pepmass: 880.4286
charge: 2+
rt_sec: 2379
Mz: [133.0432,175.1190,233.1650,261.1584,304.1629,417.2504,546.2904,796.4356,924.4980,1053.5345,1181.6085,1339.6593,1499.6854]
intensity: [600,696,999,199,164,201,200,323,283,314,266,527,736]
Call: FIC(cam)GTQEQHLELER
Probability: 0.99
Lower-ranked matches: n/a
PTMs: carbamidomethylation on C3; Formula: C75H118N22O25S; Monoisotopic mass: 1758.8359 Da; Share of listed intensity explained: 100%; Bonds covered: 10 of 13; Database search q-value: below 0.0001; Protein match: 2-amino-3-ketobutyrate coenzyme A ligase (kbl, A0AAD3X5W5); Residues: 80-93; Order not shown by the fragments: F1-I2, G4-T5, H9-L10
Labelled peaks: 233.1650 (a2); 1499.6854 (y12); 175.1190 (y1); 133.0432 (immonium C(cam)); 1339.6593 (y11); 796.4356 (y6); 1053.5345 (y8); 924.4980 (y7); 1181.6085 (y9); 417.2504 (y3); 546.2904 (y4); 261.1584 (b2); 304.1629 (y2)

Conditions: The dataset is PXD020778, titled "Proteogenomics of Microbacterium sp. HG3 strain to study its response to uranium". The specimen is from Microbacterium sp. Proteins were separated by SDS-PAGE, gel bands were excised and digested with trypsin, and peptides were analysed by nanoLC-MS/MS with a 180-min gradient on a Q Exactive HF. Conditions of this sample: strain: HG3. Peptides were produced with trypsin as the protease. Mass spectrometer used: Q Exactive HF.